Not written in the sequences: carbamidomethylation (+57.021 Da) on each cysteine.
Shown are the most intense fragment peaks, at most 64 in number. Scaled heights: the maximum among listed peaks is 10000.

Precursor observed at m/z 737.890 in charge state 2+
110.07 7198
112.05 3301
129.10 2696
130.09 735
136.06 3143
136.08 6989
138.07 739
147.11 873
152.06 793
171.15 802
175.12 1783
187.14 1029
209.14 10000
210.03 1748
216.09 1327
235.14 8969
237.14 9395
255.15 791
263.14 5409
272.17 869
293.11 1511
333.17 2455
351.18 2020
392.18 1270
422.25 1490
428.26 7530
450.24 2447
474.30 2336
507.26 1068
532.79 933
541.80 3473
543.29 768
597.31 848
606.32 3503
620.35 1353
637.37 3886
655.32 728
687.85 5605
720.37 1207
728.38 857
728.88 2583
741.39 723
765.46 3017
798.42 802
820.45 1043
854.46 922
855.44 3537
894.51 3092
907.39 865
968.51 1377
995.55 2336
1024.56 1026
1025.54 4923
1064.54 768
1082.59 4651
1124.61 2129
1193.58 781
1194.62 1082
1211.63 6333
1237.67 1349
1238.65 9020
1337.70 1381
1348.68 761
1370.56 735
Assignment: HVNVGLGGPTN[Deamidated]GVPR
Conf.: almost certain, 99%
Formula: C63H103N21O20
Explained intensity: 42%
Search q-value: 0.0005
Protein: Formate--tetrahydrofolate ligase (fhs, Q99TD2)
Location: 176-190
Observed mass: 1473.765 Da
Order not shown by the fragments: H1-V2, G5-L6, P9-T10, G12-V13
Peak labels:
110.07 7198 "H immonium"
112.05 3301 "?"
129.10 2696 "?"
130.09 735 "?"
136.06 3143 "?"
136.08 6989 "?"
138.07 739 "?"
147.11 873 "?"
152.06 793 "?"
171.15 802 "?"
175.12 1783 "y_1"
187.14 1029 "?"
209.14 10000 "a_2"
210.03 1748 "?"
216.09 1327 "?"
235.14 8969 "?"
237.14 9395 "b_2"
255.15 791 "y_2-NH3"
263.14 5409 "?"
272.17 869 "y_2"
293.11 1511 "?"
333.17 2455 "b_3-H2O"
351.18 2020 "b_3"
392.18 1270 "?"
422.25 1490 "a_4"
428.26 7530 "y_4"
450.24 2447 "b_4"
474.30 2336 "?"
507.26 1068 "?"
532.79 933 "?"
541.80 3473 "?"
543.29 768 "y_5"
597.31 848 "?"
606.32 3503 "?"
620.35 1353 "b_6"
637.37 3886 "?"
655.32 728 "?"
687.85 5605 "?"
720.37 1207 "?"
728.38 857 "?"
728.88 2583 "precursor-H2O^2+"
741.39 723 "y_7"
765.46 3017 "?"
798.42 802 "y_8"
820.45 1043 "?"
854.46 922 "?"
855.44 3537 "y_9"
894.51 3092 "?"
907.39 865 "?"
968.51 1377 "?"
995.55 2336 "?"
1024.56 1026 "?"
1025.54 4923 "y_11"
1064.54 768 "?"
1082.59 4651 "?"
1124.61 2129 "y_12"
1193.58 781 "?"
1194.62 1082 "?"
1211.63 6333 "?"
1237.67 1349 "?"
1238.65 9020 "y_13"
1337.70 1381 "?"
1348.68 761 "?"
1370.56 735 "?"

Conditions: The origin of the sample is Staphylococcus aureus. Sample conditions: material: cytoplasmic proteins; method: label-free nanoLC-MS/MS. enzyme=trypsin.